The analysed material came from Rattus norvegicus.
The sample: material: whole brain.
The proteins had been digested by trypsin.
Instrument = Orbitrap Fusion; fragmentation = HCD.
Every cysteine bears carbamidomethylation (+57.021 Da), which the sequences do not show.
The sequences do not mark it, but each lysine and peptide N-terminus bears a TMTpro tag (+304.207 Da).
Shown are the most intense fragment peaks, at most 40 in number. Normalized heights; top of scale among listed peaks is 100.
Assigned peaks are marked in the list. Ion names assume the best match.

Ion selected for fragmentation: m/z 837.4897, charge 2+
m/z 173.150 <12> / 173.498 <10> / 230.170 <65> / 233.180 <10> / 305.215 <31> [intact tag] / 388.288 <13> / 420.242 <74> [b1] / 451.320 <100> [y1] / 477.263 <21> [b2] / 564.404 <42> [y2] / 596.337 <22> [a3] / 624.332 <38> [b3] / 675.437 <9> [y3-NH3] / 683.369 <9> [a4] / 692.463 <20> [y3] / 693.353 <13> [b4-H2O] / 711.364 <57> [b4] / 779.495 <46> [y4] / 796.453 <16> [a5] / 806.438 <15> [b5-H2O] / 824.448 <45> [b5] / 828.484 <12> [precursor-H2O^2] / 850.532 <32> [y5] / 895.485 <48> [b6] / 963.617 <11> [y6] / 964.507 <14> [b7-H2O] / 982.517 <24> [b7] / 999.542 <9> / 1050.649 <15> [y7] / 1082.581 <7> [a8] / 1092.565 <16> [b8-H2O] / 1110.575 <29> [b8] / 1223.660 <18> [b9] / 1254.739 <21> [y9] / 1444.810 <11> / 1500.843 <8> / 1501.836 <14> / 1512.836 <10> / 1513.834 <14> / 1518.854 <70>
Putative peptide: DGFSLASQLK, confident, 99%
Molecular formula: C63[13C]14H126N14[15N]4O22
Error: +0.2 ppm
Backbone bonds with an ion: 9 of 9
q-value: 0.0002
Protein's organism: Rattus norvegicus